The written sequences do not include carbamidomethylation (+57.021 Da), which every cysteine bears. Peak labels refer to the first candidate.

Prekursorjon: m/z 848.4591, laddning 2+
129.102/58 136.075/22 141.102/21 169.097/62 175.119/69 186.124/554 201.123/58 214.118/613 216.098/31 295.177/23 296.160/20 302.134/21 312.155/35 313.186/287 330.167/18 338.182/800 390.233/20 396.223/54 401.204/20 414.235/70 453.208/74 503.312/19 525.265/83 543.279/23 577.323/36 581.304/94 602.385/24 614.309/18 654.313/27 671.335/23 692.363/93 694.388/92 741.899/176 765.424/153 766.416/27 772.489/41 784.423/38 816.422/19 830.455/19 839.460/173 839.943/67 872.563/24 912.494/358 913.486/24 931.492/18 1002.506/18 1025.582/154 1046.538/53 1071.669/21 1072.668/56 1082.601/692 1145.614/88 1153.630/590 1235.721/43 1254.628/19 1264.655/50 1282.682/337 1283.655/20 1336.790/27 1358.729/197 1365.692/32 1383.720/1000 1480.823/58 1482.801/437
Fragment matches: 136.075 Y immonium | 175.119 y1 | 186.124 a2 | 201.123 internal VT | 214.118 b2 | 295.177 b3-H2O | 296.160 b3-NH3 | 302.134 internal TEA | 312.155 internal VTE-H2O | 313.186 b3 | 330.167 internal VTE | 338.182 y2 | 396.223 b4-H2O | 401.204 internal VTEA | 414.235 b4 | 453.208 y3 | 525.265 b5-H2O | 543.279 b5 | 577.323 y10++ | 581.304 y4 | 614.309 b6 | 654.313 b7-NH3 | 671.335 b7 | 692.363 y12++ | 694.388 y5 | 741.899 y13++ | 765.424 y6 | 766.416 b8-H2O | 784.423 b8 | 839.460 precursor-H2O++ | 839.943 precursor-NH3++ | 912.494 y7 | 913.486 b9-H2O | 931.492 b9 | 1025.582 y8 | 1082.601 y9 | 1153.630 y10 | 1264.655 y11-H2O | 1282.682 y11 | 1358.729 b13 | 1365.692 y12-H2O | 1383.720 y12 | 1482.801 y13
Rank 1: NVVTEAGLFAIKDYR
Confidence: very high, 99%
Mods: none
Calculated monoisotopic mass: 1694.8992 Da
Bonds covered: 13 of 14
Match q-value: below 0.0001
Source protein: AAA+ ATPase domain-containing protein (SMACR_00315, A0A8S9A1C7)
Residues: 346-360
Organism: Sordaria macrospora
Precursor neutral mass: 1694.904 Da
Stretches of unproven order: N1-V2
Probable second peptide in the scan: QSGSTYSLVAVVLKDK, 2+, precursor 847.97. Ions: 216.098 b2 | 390.233 y3 | 602.385 y5 | 772.489 y7 | 1071.669 y10

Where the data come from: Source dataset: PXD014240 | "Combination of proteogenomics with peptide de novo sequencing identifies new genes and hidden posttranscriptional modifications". Species of origin: Sordaria macrospora. The sample: strain: R19027 (wild type); genotype: wild type; genome: PRJNA391581; material: mycelium; time: 7 days; medium: BMM liquid medium; method: trypsin digestion, pH 8. The peptides result from digestion with trypsin.